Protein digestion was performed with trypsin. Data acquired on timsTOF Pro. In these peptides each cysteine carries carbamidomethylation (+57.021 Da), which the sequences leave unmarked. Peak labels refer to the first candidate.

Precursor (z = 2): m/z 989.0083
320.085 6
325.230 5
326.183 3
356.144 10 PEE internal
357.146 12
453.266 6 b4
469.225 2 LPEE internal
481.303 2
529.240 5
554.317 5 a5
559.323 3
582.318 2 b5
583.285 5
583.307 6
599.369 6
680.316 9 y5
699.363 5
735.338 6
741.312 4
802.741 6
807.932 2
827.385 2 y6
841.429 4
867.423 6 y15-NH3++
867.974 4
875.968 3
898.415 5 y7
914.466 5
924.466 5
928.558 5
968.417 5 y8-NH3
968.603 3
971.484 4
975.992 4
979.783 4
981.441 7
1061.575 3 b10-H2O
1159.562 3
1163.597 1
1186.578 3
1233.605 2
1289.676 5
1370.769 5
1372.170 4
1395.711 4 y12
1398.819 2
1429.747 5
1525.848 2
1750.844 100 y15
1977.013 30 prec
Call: LLPEEPLSLSAFTLCMR
Chance of being right: 90%
Mods: only the fixed ones
Chemical formula: C88H145N21O26S2
Theoretical neutral mass: 1976.0111 Da
Precursor error: -4.6 ppm
Matched intensity: 55%
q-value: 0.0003
Protein: Pentraxin family member (LOC113042068, A0A0H4FPB4)
Protein positions: 42-58
Precursor neutral mass: 1976.002 Da
Order not shown by the fragments: P3-E4, P6-S10, T13-R17